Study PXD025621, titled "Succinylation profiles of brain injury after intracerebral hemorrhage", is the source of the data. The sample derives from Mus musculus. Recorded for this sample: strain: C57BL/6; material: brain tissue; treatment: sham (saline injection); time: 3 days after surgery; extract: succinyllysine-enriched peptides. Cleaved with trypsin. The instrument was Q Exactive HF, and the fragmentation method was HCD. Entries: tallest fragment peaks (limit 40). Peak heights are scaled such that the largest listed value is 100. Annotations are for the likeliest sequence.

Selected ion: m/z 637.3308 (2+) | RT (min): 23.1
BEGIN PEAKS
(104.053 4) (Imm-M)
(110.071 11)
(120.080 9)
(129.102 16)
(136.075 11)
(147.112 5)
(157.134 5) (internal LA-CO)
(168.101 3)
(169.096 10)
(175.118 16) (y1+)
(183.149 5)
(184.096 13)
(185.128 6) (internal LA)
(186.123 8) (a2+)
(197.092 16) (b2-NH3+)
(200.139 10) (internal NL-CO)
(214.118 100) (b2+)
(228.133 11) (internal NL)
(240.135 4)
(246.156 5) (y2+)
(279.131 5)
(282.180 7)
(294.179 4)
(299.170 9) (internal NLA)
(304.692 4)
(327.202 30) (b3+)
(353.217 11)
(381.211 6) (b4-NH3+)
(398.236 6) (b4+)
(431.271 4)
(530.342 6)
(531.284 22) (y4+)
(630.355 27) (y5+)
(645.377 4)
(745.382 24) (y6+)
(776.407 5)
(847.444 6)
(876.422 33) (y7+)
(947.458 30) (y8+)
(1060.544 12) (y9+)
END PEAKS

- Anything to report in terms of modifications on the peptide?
  Yes, specifically succinylation on K9.

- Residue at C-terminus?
  R, arginine.

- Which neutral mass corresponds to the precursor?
  Result 1272.647 Da; calc: (m/z − 1.00728) × 2.

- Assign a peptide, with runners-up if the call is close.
  - VNLAMDVGK(+100.02)AR (prob. 0.99)

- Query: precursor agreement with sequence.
  The computed m/z is 637.3321; the error is therefore -2.0 ppm.

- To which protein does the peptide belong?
  Pyruvate kinase PKM (Pkm, P52480), residues 490 to 500.

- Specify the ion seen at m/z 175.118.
  Assignment for m/z 175.118: y1+, i.e. the last residue (R), charge 1+.